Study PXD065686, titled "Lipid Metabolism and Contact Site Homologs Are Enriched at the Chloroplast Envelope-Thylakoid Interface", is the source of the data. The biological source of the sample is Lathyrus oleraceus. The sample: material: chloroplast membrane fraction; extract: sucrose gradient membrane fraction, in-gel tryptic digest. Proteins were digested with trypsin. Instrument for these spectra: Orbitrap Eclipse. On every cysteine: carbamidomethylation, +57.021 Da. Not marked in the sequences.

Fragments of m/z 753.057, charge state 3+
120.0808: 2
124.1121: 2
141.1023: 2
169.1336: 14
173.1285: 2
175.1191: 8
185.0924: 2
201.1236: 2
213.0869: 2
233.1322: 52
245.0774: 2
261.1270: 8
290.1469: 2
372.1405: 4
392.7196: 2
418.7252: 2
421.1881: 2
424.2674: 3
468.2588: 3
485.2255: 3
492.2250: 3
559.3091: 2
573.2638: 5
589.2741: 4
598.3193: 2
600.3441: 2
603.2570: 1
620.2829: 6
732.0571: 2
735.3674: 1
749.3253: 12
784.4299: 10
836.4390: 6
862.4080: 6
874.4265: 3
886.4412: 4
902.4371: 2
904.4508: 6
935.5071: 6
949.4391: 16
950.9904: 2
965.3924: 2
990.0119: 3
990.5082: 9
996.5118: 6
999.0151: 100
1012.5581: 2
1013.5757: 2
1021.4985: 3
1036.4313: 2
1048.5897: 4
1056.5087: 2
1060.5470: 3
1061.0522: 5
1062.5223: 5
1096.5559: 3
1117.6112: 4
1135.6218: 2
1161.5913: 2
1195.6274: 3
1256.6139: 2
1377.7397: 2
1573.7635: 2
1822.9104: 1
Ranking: {"M[Oxidation]IPGLRPWEVLSIEQAMDR": "high"}
Theoretical neutral mass: 2256.1395 Da | Bond coverage: 12 of 18 | From protein: GYF domain-containing protein (KIW84_076767, A0A9D4VXE0) | Observed mass: 2256.149 Da | Order taken from the database: M1-I2, P3-R6, P7-E9
Peak assignments: y1 175.12, y2 290.15, y3 421.19, y4 492.23, y5 620.28, y6 749.33, y7 862.41, y8 949.44, y9 1062.52, y10 1161.59, y13 1573.76, y17++ 999.02, b2 261.13, b9 1096.56, b10 1195.63, b10++ 598.32, y5-NH3 603.26, y17-H2O++ 990.01, y17-NH3++ 990.51, b12-H2O 1377.74, a2 233.13, internal LS-CO 173.13, internal LS 201.12, internal PGLR 424.27